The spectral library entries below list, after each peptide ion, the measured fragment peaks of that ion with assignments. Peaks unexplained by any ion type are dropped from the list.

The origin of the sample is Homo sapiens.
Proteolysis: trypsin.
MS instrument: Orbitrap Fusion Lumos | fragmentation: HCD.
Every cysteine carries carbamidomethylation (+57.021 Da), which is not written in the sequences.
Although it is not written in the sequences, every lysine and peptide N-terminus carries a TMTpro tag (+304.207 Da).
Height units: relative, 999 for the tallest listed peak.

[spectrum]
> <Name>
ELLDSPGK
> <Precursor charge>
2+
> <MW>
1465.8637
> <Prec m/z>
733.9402
mass/charge;Int.;Ion
305.214;202;tag ion
406.263;88;a1
434.257;570;b1
451.320;305;y1
508.342;105;y2
519.346;48;a2
547.342;338;b2
605.395;999;y3
632.431;43;a3
660.426;346;b3
692.427;879;y4
724.935;164;prec-H2O^2+
775.452;913;b4
807.453;288;y5
844.473;62;b5-H2O
862.484;671;b5
920.536;204;y6
959.534;48;b6
1016.559;117;b7
1033.620;343;y7
Reliability: very high

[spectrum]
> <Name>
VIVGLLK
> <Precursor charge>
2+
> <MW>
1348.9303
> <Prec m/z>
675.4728
mass/charge;Int.;Ion
305.214;219;tag ion
376.288;339;a1
404.283;999;b1
451.320;568;y1
489.372;41;a2
517.367;762;b2
564.404;393;y2
588.440;64;a3
616.435;601;b3
666.468;75;prec-H2O^2+
673.457;298;b4
677.488;168;y3
734.509;758;y4
758.546;81;a5
786.540;453;b5
833.578;560;y5
899.625;331;b6
946.662;653;y6
Reliability: high

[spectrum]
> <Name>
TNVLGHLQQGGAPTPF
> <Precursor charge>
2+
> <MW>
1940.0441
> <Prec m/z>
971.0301
mass/charge;Int.;Ion
110.071;88;imm(H)
171.113;44;LG internal
181.097;45;PT-H2O internal
199.108;55;PT internal
263.139;999;y2
314.146;45;QQG internal
364.187;55;y3
406.263;44;b1
443.229;37;y4-H2O
461.240;78;y4
584.345;213;b8^2+
584.846;264;b8^2+ 13C
591.379;64;a3
619.374;184;b3
648.374;127;b9^2+
648.875;187;b9^2+ 13C
676.884;68;b10^2+
696.885;57;b11-NH3^2+
697.383;60;b11-NH3^2+ 13C
705.395;238;b11^2+
732.405;81;b12-NH3^2+
732.458;220;b4
732.902;106;b12-NH3^2+ 13C
740.914;245;b12^2+
789.479;291;b5
898.543;127;a6
926.538;294;b6
1011.628;40;a7
1012.630;42;a7 13C
1039.623;173;b7
1167.680;100;b8
1168.683;126;b8 13C
1295.738;49;b9
1296.739;63;b9 13C
1409.782;77;b11
1410.785;115;b11 13C
1452.824;63;a12
1453.826;105;a12 13C
1480.817;88;b12
Reliability: very high